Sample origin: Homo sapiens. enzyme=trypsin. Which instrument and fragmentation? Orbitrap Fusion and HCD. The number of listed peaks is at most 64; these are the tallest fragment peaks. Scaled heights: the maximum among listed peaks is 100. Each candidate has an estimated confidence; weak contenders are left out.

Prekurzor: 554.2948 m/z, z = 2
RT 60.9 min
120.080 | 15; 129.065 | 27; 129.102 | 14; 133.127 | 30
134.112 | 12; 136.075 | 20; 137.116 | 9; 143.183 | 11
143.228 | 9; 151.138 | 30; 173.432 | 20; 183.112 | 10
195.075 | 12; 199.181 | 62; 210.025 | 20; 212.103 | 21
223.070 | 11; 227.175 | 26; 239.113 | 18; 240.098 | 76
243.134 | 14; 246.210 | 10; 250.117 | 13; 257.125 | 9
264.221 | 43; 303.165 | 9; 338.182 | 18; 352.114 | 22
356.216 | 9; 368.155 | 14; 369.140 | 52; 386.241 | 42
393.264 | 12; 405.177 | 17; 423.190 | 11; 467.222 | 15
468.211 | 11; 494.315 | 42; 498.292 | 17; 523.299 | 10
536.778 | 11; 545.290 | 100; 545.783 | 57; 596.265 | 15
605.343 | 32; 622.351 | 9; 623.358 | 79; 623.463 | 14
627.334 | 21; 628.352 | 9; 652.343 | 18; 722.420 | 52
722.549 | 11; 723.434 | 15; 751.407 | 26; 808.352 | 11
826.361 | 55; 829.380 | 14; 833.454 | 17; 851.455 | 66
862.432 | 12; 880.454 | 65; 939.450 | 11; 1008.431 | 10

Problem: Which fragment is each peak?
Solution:
133.127,y(1)-H2O
134.112,y(1)-NH3
151.138,y(1)
239.113,b(2)-H2O
240.098,b(2)-NH3
243.134,internal EL
246.210,y(2)-H2O
257.125,b(2)
264.221,y(2)
368.155,b(3)-H2O
369.140,b(3)-NH3
393.264,y(3)
467.222,b(4)-H2O
468.211,b(4)-NH3
494.315,y(4)
545.290,parent-H2O 2+
545.783,parent-NH3 2+
596.265,b(5)-H2O
605.343,y(5)-H2O
623.358,y(5)
722.420,y(6)
826.361,b(7)-H2O
833.454,y(7)-H2O
851.455,y(7)
939.450,b(8)-H2O

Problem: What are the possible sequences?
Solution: QQEVETELK[Label:2H(4)] [0.99]

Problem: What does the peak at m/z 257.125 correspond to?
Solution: m/z 257.125 corresponds to b(2), i.e. the first 2 residues (QQ), charge 1+.

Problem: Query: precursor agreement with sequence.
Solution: Calculated m/z: 554.2951; error: -0.6 ppm.